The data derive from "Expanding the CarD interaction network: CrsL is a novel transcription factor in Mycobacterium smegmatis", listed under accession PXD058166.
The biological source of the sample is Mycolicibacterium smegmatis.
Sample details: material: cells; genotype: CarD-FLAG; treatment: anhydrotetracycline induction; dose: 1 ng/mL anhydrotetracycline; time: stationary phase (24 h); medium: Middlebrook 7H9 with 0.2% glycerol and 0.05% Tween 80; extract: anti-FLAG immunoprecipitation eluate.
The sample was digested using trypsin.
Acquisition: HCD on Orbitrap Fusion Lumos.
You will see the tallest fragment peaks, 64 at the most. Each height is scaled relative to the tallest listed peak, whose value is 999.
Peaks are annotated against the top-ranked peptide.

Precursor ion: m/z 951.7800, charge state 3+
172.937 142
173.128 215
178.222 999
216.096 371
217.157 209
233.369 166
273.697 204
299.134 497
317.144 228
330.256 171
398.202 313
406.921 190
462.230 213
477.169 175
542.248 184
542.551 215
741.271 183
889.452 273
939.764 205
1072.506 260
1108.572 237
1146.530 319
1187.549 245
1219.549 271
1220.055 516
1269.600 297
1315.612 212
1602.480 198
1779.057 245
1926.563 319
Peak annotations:
| m/z | ion |
|---|---|
| 462.230 | y4 |
| 1072.506 | y19^2 |
| 1219.549 | y21^2 |
| 216.096 | b2 |
| 317.144 | b3 |
| 299.134 | b3-H2O |
| 398.202 | b4-H2O |
| 1187.549 | b21-H2O^2 |
| 1220.055 | y21^2 M+1 |
Top candidate: SQTVFM[Oxidation]GDFPMMTEKGTFIINGTER - about even, 55% / anything else - about even, 45%